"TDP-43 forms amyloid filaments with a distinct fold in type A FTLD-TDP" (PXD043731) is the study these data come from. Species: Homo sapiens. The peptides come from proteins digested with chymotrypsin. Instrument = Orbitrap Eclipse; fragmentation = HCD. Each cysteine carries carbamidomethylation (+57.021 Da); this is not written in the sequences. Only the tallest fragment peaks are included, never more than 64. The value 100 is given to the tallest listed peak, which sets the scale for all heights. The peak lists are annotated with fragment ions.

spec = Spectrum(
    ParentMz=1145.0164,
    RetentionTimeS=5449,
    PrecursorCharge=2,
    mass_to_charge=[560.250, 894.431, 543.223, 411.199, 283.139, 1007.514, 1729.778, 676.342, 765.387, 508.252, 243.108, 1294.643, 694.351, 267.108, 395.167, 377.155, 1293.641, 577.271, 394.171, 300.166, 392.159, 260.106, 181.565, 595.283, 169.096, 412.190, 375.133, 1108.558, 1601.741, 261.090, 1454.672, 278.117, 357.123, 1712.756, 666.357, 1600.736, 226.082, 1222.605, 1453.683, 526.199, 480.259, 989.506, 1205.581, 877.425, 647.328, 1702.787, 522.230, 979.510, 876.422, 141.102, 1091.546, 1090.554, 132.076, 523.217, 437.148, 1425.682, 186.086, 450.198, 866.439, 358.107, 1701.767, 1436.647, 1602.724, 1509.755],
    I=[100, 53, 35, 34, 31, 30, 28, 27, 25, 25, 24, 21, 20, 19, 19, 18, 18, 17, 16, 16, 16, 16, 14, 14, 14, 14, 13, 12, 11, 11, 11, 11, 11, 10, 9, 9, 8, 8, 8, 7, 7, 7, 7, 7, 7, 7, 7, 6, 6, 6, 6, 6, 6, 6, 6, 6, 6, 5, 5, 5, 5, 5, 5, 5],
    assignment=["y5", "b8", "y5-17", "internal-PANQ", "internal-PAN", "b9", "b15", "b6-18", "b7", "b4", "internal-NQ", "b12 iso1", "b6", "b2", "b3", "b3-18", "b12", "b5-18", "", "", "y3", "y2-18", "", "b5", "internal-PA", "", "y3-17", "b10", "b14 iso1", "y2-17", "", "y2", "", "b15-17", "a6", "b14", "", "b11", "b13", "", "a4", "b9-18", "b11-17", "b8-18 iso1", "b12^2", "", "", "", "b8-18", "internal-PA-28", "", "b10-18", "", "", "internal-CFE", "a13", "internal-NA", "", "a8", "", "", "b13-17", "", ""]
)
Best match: HEQLSVAEITNACFEPANQM [confident]
Mods: only the fixed ones; Formula: C96H149N27O34S2; Precursor mass error: -0.8 ppm; Matched intensity: 83%; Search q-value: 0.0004; Measured neutral mass: 2288.018 Da; Order not fixed by the main ion series: H1-E2, P16-A17, Q19-M20